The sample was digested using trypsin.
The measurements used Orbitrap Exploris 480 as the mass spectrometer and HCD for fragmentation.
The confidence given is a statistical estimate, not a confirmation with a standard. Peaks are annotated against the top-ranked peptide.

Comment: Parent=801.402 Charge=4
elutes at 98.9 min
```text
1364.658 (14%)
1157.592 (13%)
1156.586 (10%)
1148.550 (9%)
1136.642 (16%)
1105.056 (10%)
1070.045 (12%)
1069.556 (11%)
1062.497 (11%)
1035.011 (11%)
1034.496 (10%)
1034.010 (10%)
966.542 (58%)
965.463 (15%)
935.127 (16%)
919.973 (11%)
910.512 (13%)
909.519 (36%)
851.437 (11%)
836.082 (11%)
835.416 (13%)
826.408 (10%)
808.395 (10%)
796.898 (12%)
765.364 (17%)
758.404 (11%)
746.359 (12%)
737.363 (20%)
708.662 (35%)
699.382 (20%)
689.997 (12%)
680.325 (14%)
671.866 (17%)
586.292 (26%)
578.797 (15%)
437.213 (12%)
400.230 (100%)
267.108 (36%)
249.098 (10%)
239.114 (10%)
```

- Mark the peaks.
    239.11 a2
  249.10 b2-H2O
  267.11 b2
  400.23 y4
  437.21 b4
  586.29 y6
  699.38 y7
  708.66 b21^3+
  746.36 b22^3+
  758.40 y17^2+
  765.36 b23^3+
  796.90 parent-H2O^4+
  808.40 b8
  835.42 b25^3+
  851.44 y18^2+
  909.52 y9
  919.97 y19^2+
  935.13 b28^3+
  965.46 b19^2+
  966.54 y10
  1062.50 b21^2+
  1069.56 y22^2+
  1105.06 y23^2+
  1136.64 y12
  1364.66 b13

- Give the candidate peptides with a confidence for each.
  HEGLAQATWAALDHWGAGGHGIGPLIADPAGR
Reliability: 99%
Competing matches: none

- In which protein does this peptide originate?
  Aminotransferase, class V (Pden_0729, A1AZZ7), residues 272 to 303.

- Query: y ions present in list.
  y4, y6, y7, y9, y10, y12, y17, y18, y19, y22 and y23.

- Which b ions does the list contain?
  b2, b4, b8, b13, b19, b21, b22, b23, b25 and b28.

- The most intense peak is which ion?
  Peak m/z 400.230 -> y4: the last 4 residues (PAGR), charge 1+.